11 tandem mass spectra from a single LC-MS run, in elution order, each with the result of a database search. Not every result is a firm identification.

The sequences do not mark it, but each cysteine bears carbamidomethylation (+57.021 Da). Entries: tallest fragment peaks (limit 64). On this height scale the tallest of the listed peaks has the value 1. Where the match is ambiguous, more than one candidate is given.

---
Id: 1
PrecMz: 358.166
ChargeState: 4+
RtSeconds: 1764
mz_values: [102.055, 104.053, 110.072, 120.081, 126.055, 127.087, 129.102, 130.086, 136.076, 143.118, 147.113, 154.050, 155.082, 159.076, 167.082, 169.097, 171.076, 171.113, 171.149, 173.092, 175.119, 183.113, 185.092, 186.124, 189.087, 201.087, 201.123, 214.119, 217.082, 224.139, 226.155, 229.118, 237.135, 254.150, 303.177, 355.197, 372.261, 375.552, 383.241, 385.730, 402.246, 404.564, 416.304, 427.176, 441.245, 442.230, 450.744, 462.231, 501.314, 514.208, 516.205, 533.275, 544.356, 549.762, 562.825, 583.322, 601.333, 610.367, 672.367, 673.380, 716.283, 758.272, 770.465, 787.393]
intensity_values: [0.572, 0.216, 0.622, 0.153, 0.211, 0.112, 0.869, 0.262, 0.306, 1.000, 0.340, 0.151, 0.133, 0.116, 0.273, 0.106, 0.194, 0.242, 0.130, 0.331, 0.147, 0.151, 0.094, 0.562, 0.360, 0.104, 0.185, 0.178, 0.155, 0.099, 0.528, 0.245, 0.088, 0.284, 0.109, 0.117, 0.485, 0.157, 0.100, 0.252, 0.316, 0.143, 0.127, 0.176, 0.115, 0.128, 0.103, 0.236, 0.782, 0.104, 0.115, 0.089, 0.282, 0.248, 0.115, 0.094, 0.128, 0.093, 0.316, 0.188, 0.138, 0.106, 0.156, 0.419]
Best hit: AEMDREDAEHVK
Confidence: 0.90
Also possible: none found
Marked peaks: 129.102 -> y(1)-H2O; 110.072 -> immonium H; 102.055 -> immonium E; 147.113 -> y(1); 173.092 -> a(2); 130.086 -> y(1)-NH3; 549.762 -> y(9)^2+; 104.053 -> immonium M; 201.087 -> b(2); 383.241 -> y(3); 583.322 -> y(5)

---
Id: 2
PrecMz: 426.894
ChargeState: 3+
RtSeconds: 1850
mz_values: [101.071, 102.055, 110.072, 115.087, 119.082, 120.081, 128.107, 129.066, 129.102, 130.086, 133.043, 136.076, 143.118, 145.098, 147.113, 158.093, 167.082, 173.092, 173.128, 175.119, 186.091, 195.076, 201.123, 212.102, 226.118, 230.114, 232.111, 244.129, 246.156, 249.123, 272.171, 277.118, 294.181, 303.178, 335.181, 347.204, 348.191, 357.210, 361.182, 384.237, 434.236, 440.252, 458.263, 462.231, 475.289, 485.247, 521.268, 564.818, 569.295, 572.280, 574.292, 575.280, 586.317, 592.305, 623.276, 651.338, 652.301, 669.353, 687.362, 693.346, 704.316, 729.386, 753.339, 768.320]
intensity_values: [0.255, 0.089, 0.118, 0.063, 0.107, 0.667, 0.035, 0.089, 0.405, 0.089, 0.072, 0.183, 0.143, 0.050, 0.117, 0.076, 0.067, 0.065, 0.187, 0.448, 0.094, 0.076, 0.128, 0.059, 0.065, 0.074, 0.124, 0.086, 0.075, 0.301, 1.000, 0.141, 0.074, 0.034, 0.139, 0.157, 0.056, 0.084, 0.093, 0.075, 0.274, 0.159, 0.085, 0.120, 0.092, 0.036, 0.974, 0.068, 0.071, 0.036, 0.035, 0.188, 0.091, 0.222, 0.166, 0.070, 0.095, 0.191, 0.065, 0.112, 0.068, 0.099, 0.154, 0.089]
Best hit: KDLTQTASSTAR
Confidence: 0.99
Also possible: none found
Marked peaks: 521.268 -> y(5); 175.119 -> y(1); 434.236 -> y(4); 101.071 -> immonium Q; 592.305 -> y(6); 669.353 -> b(6)-H2O; 575.280 -> y(6)-NH3; 440.252 -> b(4)-H2O; 347.204 -> y(3); 335.181 -> b(6)-H2O^2+; 693.346 -> y(7); 586.317 -> b(5); 244.129 -> b(2); 458.263 -> b(4); 357.210 -> b(3); 158.093 -> y(1)-NH3; 246.156 -> y(2); 569.295 -> b(5)-NH3; 226.118 -> b(2)-H2O; 687.362 -> b(6); 574.292 -> y(6)-H2O

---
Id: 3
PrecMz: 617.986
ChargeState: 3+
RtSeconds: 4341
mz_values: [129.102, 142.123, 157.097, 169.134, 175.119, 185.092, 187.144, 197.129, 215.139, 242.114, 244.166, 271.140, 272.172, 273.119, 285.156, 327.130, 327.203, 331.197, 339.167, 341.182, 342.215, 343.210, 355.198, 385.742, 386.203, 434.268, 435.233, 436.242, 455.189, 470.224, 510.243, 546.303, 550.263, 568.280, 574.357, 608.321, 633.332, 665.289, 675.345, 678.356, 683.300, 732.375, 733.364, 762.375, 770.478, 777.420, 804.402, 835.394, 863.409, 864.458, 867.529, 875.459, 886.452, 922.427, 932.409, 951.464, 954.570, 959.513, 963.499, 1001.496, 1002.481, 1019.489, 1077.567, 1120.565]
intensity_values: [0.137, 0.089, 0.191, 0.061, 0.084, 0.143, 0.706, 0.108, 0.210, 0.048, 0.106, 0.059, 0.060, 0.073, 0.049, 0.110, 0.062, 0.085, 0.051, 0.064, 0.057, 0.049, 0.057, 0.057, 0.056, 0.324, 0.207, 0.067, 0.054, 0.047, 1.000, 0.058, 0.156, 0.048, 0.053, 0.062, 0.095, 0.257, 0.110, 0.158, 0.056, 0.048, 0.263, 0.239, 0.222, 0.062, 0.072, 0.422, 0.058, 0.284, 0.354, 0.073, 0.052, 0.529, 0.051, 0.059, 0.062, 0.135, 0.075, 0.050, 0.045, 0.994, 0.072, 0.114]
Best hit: QLDPGGDQSSPPVTLAAAK
Confidence: 0.90
Also possible: none found
Marked peaks: 867.529 -> y(9); 434.268 -> y(9)^2+; 665.289 -> b(7)-H2O; 770.478 -> y(8); 550.263 -> b(6)-H2O; 129.102 -> y(1)-H2O; 954.570 -> y(10); 385.742 -> y(8)^2+; 342.215 -> y(4)-H2O; 683.300 -> b(7); 574.357 -> y(6); 339.167 -> b(3)-H2O; 568.280 -> b(6)

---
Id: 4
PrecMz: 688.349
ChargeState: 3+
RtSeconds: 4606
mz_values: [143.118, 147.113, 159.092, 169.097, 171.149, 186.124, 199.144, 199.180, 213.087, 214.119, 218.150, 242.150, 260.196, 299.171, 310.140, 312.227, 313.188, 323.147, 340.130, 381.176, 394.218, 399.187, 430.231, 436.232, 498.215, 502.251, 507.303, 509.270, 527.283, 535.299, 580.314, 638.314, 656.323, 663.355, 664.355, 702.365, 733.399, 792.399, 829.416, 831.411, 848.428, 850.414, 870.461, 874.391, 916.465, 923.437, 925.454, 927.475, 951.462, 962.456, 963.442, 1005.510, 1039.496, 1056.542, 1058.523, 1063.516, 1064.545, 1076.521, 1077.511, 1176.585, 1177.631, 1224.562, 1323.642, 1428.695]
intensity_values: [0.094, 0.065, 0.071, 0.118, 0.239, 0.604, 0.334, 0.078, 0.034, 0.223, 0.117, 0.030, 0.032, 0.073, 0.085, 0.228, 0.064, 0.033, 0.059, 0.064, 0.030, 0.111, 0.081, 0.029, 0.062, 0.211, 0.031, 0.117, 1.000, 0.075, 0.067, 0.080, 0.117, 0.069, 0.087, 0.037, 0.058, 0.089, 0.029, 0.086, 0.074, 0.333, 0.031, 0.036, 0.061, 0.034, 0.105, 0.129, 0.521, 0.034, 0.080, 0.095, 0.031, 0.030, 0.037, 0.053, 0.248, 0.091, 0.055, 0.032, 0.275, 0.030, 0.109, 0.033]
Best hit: NVVGQHLQEMGTIEPPDAK
Confidence: 0.99
Also possible: none found
Marked peaks: 527.283 -> y(5); 186.124 -> a(2); 214.119 -> b(2); 927.475 -> y(9); 218.150 -> y(2); 509.270 -> y(5)-H2O; 656.323 -> y(6); 925.454 -> y(17)^2+; 1005.510 -> b(9); 310.140 -> PPD internal; 430.231 -> y(4); 638.314 -> y(6)-H2O; 147.113 -> y(1); 313.188 -> b(3); 381.176 -> PPDA internal; 916.465 -> y(17)-H2O^2+; 1058.523 -> y(10); 923.437 -> b(17)^2+; 1428.695 -> y(13); 323.147 -> GQH internal; 870.461 -> y(8); 436.232 -> GQHL internal
Looks chimeric with: VVLLTGETSTDLK/2 at m/z 688.39, with 199.144 -> b(2); 260.196 -> y(2); 312.227 -> b(3); 664.355 -> y(6); 850.414 -> y(8); 951.462 -> y(9); 1064.545 -> y(10); 1177.631 -> y(11)

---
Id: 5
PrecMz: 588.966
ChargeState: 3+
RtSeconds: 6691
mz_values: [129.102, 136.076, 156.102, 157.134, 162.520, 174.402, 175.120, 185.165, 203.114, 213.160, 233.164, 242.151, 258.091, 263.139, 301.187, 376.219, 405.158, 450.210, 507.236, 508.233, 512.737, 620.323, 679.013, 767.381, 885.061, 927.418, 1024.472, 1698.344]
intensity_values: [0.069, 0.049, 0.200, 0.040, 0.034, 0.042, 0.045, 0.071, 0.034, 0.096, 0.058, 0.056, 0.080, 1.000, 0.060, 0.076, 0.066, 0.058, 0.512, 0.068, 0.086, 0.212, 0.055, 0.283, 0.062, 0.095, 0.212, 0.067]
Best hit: AAVETLGVPCFLGGMSR
Confidence: 0.99
Also possible: none found
Marked peaks: 507.236 -> y(5); 767.381 -> y(7); 1024.472 -> y(9); 620.323 -> y(6); 927.418 -> y(8); 512.737 -> y(9)^2+; 258.091 -> PC internal; 405.158 -> PCF internal; 450.210 -> y(4); 242.151 -> b(3); 175.120 -> y(1)

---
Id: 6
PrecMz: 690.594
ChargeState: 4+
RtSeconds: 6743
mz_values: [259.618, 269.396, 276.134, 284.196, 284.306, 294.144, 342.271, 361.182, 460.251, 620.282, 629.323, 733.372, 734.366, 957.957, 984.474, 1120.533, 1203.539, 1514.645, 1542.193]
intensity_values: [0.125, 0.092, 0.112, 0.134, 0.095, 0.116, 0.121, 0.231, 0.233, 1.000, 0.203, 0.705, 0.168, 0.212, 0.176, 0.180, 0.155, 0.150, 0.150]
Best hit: DVLHQNFEGYKPEVQELICVADR
Confidence: 0.60
Also possible: none found
Marked peaks: 620.282 -> y(5); 733.372 -> y(6); 460.251 -> y(4); 361.182 -> y(3); 1203.539 -> b(10)

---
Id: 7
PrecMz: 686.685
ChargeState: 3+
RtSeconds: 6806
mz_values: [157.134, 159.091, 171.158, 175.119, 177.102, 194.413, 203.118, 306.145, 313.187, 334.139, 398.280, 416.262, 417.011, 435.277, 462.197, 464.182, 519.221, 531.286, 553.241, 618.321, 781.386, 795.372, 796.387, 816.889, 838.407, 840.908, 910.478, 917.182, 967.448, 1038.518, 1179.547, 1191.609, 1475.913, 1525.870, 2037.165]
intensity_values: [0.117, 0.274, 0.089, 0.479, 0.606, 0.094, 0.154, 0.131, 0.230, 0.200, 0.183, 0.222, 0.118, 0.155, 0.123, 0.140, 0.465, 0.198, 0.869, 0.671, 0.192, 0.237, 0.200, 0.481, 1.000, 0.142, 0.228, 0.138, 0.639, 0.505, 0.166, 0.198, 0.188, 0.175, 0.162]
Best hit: LAIGAPPGWDLEGYSDIQR
Confidence: 0.90
Also possible: none found
Marked peaks: 838.407 -> y(7); 553.241 -> PPGWD internal; 618.321 -> y(5); 967.448 -> y(8); 816.889 -> y(14)^2+; 175.119 -> y(1); 159.091 -> immonium W; 313.187 -> AIGA internal; 416.262 -> y(3); 531.286 -> y(4); 781.386 -> y(6); 157.134 -> a(2)

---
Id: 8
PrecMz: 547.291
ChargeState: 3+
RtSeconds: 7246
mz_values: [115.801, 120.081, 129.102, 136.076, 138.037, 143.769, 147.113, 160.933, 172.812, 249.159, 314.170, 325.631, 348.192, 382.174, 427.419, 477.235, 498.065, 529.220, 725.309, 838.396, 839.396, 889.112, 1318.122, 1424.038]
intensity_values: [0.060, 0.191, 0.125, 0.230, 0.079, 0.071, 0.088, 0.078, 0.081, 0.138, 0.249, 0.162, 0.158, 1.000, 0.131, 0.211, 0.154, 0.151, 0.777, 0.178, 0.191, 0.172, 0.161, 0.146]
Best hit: YLAEIVLIDDFSNK
Confidence: 0.90
Also possible: none found
Marked peaks: 725.309 -> y(6); 314.170 -> LAE internal; 136.076 -> immonium Y; 477.235 -> b(4); 120.081 -> immonium F; 839.396 -> y(7) 13C; 838.396 -> y(7); 348.192 -> b(3); 249.159 -> a(2); 129.102 -> y(1)-H2O; 147.113 -> y(1)

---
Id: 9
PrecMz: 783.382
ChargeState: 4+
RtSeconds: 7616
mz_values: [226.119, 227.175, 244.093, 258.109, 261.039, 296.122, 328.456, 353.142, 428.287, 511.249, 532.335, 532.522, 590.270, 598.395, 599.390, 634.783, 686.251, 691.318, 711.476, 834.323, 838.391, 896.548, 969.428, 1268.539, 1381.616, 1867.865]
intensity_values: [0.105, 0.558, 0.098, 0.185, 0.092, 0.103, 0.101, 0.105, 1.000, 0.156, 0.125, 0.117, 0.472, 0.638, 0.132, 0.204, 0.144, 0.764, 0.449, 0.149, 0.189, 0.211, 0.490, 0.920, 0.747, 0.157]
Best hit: DQFLVVGAEEGIYTLNLHELHEDTMEK
Confidence: 0.60
Also possible: none found
Marked peaks: 1268.539 -> y(10); 691.318 -> y(11)^2+; 1381.616 -> y(11); 634.783 -> y(10)^2+; 244.093 -> b(2)

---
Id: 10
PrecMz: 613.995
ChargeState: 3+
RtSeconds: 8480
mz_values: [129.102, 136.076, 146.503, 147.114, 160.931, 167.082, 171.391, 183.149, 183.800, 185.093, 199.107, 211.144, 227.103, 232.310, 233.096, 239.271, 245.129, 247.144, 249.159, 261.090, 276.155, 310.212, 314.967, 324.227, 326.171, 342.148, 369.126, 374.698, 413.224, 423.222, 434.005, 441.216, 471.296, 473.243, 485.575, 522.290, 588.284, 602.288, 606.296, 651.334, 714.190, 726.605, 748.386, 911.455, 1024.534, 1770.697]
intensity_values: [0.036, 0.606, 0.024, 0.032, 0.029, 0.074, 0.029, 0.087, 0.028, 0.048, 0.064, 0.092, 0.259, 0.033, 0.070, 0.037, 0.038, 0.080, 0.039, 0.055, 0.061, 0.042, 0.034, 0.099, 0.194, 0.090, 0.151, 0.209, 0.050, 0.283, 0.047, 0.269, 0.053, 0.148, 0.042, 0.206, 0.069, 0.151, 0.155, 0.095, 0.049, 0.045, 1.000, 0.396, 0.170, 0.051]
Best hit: EMVVFPLLYPEVFEK
Confidence: 0.99
Also possible: none found
Marked peaks: 748.386 -> y(6); 136.076 -> immonium Y; 911.455 -> y(7); 423.222 -> y(3); 441.216 -> b(4)-H2O; 227.103 -> PE internal; 374.698 -> y(6)^2+; 522.290 -> y(4); 326.171 -> y(5)^2+; 1024.534 -> y(8); 606.296 -> b(5); 473.243 -> PEVF internal; 324.227 -> PLL internal; 651.334 -> y(5); 211.144 -> PL internal; 342.148 -> b(3)-H2O; 183.149 -> PL-CO internal; 247.144 -> VF internal; 233.096 -> a(2); 588.284 -> b(5)-H2O; 199.107 -> PE-CO internal; 276.155 -> y(2); 261.090 -> b(2); 471.296 -> FPLL internal; 245.129 -> FP internal; 129.102 -> y(1)-H2O; 147.114 -> y(1)

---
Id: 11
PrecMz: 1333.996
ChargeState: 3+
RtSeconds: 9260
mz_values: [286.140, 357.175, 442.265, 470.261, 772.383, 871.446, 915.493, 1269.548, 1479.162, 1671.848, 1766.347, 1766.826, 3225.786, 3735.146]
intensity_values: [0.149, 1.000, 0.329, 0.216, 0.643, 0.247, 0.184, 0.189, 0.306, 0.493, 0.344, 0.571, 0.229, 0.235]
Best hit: ALGDIPLSYLCDFSPQDLHSVPSSVMWLVGPQDLDK
Confidence: 0.60
Also possible: none found
Marked peaks: 357.175 -> b(4); 772.383 -> y(7); 1671.848 -> y(15); 442.265 -> a(5); 871.446 -> y(8); 470.261 -> b(5); 286.140 -> LGD internal

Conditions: Sample: Mus musculus. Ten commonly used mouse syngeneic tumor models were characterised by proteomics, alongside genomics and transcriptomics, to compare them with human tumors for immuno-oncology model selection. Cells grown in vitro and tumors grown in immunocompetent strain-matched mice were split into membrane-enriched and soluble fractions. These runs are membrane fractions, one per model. Recorded for this sample: strain: 4T1; tumor type: breast cancer; extract: membrane-enriched fraction. Enzymatic digestion was performed using trypsin. The spectra come from Q Exactive, and fragmentation was by HCD.